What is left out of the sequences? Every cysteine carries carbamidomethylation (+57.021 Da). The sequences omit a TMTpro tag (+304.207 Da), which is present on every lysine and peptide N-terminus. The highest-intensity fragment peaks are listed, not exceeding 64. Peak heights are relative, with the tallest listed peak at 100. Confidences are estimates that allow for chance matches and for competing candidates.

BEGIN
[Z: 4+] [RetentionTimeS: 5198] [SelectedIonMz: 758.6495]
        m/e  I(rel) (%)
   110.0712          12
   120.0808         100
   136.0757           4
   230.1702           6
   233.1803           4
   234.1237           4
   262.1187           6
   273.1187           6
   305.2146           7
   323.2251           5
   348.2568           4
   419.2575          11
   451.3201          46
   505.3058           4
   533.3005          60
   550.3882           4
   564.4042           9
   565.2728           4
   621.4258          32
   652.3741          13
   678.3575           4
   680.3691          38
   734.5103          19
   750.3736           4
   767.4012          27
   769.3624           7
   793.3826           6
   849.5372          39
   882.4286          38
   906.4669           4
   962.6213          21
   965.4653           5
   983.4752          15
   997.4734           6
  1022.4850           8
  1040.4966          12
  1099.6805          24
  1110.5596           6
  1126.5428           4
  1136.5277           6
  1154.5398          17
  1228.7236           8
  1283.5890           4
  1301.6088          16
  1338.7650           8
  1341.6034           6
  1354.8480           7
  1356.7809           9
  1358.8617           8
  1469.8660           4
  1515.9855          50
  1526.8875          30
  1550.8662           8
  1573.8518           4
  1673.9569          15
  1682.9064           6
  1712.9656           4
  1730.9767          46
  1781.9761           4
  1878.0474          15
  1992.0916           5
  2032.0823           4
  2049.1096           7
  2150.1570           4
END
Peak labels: 110.0712: imm. H | 120.0808: imm. F | 234.1237: NF-CO internal | 262.1187: NF internal | 273.1187: TGN internal | 305.2146: intact tag | 419.2575: b1 | 451.3201: y1 | 505.3058: a2 | 533.3005: b2 | 564.4042: y2 | 621.4258: y3 | 652.3741: a3 | 680.3691: b3 | 734.5103: y4 | 750.3736: b4-NH3 | 767.4012: b4 | 849.5372: y5 | 882.4286: b5 | 962.6213: y6 | 965.4653: b6-H2O | 983.4752: b6 | 1022.4850: b7-H2O | 1040.4966: b7 | 1099.6805: y7 | 1126.5428: a8 | 1136.5277: b8-H2O | 1154.5398: b8 | 1228.7236: y8 | 1283.5890: b9-H2O | 1301.6088: b9 | 1338.7650: y9-H2O | 1341.6034: b10-NH3 | 1356.7809: y9 | 1469.8660: y10 | 1526.8875: y11 | 1673.9569: y12 | 1712.9656: y13-H2O | 1730.9767: y13 | 1878.0474: y14 | 1992.0916: y15 | 2032.0823: y16-NH3 | 2049.1096: y16 | 2150.1570: y17
Suggested sequence: NNFSDTGNFGFGIQEHIDLGIK
Probability correct: 99%
Precursor mass error: -0.2 ppm | Intensity explained: 84% | Backbone bonds with an ion: 21 of 21 | From protein: Large ribosomal subunit protein uL5 (Rpl11, P62914) | Precursor neutral mass: 3030.569 Da

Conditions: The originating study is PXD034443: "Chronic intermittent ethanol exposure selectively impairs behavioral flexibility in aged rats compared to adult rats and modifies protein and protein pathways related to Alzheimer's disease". Sample: Rattus norvegicus. Digested with trypsin. Recorded on Q Exactive HF.